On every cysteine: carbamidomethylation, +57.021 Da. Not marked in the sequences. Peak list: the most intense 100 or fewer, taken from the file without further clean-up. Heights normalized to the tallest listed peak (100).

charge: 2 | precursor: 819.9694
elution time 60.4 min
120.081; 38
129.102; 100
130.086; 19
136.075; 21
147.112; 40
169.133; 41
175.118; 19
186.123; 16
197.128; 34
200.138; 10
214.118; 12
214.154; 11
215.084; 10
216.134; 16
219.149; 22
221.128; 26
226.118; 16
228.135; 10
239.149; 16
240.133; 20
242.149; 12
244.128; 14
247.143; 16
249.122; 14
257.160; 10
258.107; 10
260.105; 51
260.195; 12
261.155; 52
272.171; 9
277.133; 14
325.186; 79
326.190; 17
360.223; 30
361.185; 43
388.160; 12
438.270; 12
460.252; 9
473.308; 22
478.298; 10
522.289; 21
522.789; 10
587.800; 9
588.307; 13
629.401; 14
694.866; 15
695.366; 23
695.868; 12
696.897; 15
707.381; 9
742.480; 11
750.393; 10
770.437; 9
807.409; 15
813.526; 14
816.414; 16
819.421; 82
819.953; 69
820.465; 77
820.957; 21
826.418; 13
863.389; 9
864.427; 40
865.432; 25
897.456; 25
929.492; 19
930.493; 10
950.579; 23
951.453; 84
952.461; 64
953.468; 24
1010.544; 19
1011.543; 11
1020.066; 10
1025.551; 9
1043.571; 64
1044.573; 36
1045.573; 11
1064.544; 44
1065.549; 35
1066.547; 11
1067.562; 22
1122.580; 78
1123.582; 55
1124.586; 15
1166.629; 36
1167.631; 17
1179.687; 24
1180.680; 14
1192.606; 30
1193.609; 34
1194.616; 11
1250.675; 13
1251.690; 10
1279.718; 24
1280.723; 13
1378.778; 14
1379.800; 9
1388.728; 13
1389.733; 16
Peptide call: VFNVTQHALGVIVNK
ID confidence: 0.99
Modifications: none; Elemental formula: C75H123N21O20; Calculated mass: 1637.9253 Da; Mass error: -0.7 ppm; Explained intensity: 29%; Bonds covered: 13 of 14; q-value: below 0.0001; Protein: Large ribosomal subunit protein eL21 (100115144, A0A7M7LK22); Protein positions: 64-78; Species: Nasonia vitripennis; Order not shown by the fragments: T5-Q6
Identified fragments: 120.081 (imm(F)); 129.102 (y1-18); 130.086 (y1-17); 147.112 (y1); 219.149 (a2); 242.149 (internal ALG); 244.128 (y2-17); 247.143 (b2); 261.155 (y2); 360.223 (y3); 361.185 (b3); 460.252 (b4); 473.308 (y4); 629.401 (y6); 696.897 (y13^2); 742.480 (y7); 770.437 (y14^2); 813.526 (y8); 826.418 (b7); 897.456 (b8); 950.579 (y9); 1010.544 (b9); 1011.543 (b9 13C); 1067.562 (b10); 1166.629 (b11); 1167.631 (b11 13C); 1179.687 (y11); 1279.718 (b12); 1280.723 (b12 13C); 1378.778 (b13)
Apparently also in the isolation window: TFPVQISGGYNAQVR/2 at m/z 818.93, with 175.118 (y1); 249.122 (b2); 807.409 (y7); 864.427 (y8); 1064.544 (y10); 1192.606 (y11); 1388.728 (y13)

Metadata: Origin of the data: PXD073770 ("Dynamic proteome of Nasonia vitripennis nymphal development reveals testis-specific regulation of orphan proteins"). organism=Nasonia vitripennis. The proteins had been digested by trypsin. Analysis was carried out on Q Exactive HF.